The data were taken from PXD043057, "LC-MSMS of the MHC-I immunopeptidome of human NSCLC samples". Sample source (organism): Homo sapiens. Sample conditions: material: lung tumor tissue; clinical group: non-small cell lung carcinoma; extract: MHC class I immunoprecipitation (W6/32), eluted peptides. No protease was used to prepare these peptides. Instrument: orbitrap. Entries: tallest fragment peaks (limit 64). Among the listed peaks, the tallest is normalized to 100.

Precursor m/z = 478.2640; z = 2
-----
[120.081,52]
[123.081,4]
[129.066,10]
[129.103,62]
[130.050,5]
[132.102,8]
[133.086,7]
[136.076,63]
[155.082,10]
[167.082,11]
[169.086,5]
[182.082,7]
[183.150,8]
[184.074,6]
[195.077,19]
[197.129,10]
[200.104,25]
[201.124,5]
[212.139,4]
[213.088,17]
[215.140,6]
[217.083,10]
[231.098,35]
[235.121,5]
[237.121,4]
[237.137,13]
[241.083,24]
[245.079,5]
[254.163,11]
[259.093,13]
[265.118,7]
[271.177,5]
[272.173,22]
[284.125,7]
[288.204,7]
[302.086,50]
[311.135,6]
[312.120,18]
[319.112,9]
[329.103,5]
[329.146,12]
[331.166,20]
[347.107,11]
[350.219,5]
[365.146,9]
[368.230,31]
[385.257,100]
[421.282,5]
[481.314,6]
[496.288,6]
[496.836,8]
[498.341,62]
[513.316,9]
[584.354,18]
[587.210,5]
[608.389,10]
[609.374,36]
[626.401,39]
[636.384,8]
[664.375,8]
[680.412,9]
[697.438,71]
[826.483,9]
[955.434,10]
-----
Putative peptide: EEAQLPRL
Probability correct: 0.99
Mods: none; Chemical formula: C41H70N12O14; Monoisotopic mass: 954.5134 Da; Bond coverage: 7 of 7; Protein: Coiled-coil domain-containing protein 124 (CCDC124, Q96CT7); Taxon: Homo sapiens; Precursor neutral mass: 954.513 Da
Explained peaks:
m/z 132.102: y(1)
m/z 200.104: internal AQ
m/z 231.098: a(2)
m/z 241.083: b(2)-18
m/z 254.163: internal PR
m/z 259.093: b(2)
m/z 271.177: y(2)-17
m/z 288.204: y(2)
m/z 311.135: internal EAQ-18
m/z 312.120: b(3)-18
m/z 329.146: internal EAQ
m/z 368.230: y(3)-17
m/z 385.257: y(3)
m/z 481.314: y(4)-17
m/z 498.341: y(4)
m/z 609.374: y(5)-17
m/z 626.401: y(5)
m/z 680.412: y(6)-17
m/z 697.438: y(6)
m/z 826.483: y(7)